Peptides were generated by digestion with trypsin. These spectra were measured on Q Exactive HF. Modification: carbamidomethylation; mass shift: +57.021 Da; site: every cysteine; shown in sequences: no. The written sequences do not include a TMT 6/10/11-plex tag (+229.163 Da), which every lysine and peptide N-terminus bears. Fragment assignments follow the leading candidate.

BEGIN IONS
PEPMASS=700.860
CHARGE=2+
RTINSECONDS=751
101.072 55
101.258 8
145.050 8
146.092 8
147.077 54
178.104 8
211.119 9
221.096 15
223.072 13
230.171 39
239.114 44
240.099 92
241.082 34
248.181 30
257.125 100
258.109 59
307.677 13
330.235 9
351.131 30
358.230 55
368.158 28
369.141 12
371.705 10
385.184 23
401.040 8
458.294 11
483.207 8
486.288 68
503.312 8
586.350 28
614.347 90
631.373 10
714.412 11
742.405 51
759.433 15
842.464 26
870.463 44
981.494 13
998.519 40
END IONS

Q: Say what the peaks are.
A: immonium Q at 101.072 | y1 at 147.077 | tag ion at 230.171 | y2-H2O at 257.125 | y2-NH3 at 258.109 | a1 at 330.235 | b1 at 358.230 | y3-H2O at 385.184 | a2 at 458.294 | b2 at 486.288 | a3 at 586.350 | b3 at 614.347 | a4 at 714.412 | b4 at 742.405 | a5 at 842.464 | b5 at 870.463 | b6-NH3 at 981.494 | b6 at 998.519

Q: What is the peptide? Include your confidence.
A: QQQQQQQQQ, probability 0.99

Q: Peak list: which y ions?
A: y1.